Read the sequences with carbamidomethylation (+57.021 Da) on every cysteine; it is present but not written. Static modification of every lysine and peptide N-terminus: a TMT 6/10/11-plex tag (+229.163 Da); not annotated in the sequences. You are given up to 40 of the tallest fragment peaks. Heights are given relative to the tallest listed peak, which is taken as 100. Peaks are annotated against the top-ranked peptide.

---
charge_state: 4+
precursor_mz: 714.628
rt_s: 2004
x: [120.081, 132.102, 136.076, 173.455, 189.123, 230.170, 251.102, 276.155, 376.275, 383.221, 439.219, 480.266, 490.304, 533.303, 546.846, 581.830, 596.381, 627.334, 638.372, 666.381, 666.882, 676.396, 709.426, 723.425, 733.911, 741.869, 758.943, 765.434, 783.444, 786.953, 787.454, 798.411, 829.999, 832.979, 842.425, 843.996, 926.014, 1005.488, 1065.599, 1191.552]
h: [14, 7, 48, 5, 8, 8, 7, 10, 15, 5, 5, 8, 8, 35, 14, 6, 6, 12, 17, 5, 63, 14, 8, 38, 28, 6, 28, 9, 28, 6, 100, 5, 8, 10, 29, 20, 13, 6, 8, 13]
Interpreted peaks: 120.08 = imm F, 136.08 = imm Y, 230.17 = tag ion, 376.28 = y1, 480.27 = b2, 490.30 = y4^2, 546.85 = y5^2, 596.38 = y6^2, 627.33 = b3, 676.40 = y7^2, 733.91 = y8^2, 783.44 = y9^2, 832.98 = y10^2, 842.43 = b5, 926.01 = y12^2, 1005.49 = b6, 1191.55 = b8
Suggested sequence: SYFSQYGEVVDCVIMKDK
Probability correct: 0.99
Formula: C120[13C]12H206N25[15N]3O37S2
Share of listed intensity explained: 40%
Bond coverage: 12 of 17
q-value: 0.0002
From protein: DAZ-associated protein 1 (DAZAP1, Q96EP5)
Protein's organism: Homo sapiens
Observed mass: 2854.483 Da

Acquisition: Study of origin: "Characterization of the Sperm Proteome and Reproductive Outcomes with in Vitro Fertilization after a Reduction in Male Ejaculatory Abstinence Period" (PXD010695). Organism: Homo sapiens. Sample conditions: material: sperm from semen; clinical group: normal. Protein digestion was performed with trypsin. Instrument and fragmentation method: Orbitrap Fusion, HCD.